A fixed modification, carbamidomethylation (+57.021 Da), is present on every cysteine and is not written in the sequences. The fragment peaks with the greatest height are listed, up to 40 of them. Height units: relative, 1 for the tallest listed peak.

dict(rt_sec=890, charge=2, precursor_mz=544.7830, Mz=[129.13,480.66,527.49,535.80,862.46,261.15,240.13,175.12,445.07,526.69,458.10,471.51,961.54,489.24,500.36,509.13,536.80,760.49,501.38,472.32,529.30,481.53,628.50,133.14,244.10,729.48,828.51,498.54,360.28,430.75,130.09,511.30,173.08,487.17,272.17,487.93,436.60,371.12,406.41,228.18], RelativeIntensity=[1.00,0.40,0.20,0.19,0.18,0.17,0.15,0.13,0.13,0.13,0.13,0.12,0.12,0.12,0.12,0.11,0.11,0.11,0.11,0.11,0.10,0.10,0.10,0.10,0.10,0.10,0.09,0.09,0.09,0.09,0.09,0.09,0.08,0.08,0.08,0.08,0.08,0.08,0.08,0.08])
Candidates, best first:
#1 AEKEAAEVKN (0.99)
Theoretical neutral mass: 1087.5510 Da; Explained intensity: 28%; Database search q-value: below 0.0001; Residues the ladder does not order: A1-E2
Ions assigned:
* 133.14 = y1
* 261.15 = y2
* 360.28 = y3
* 489.24 = y4
* 760.49 = y7
* 445.07 = y8²⁺
* 458.10 = b4
* 529.30 = b5
* 729.48 = b7
* 828.51 = b8
* 244.10 = y2-NH3
* 511.30 = b5-H2O
* 173.08 = a2
* 535.80 = prec-H2O²⁺

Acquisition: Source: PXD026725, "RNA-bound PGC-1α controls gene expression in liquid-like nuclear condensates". The material is from Mus musculus. Enzymatic digestion was performed using trypsin. Low-resolution MS/MS; allow 0.5 m/z on fragment masses.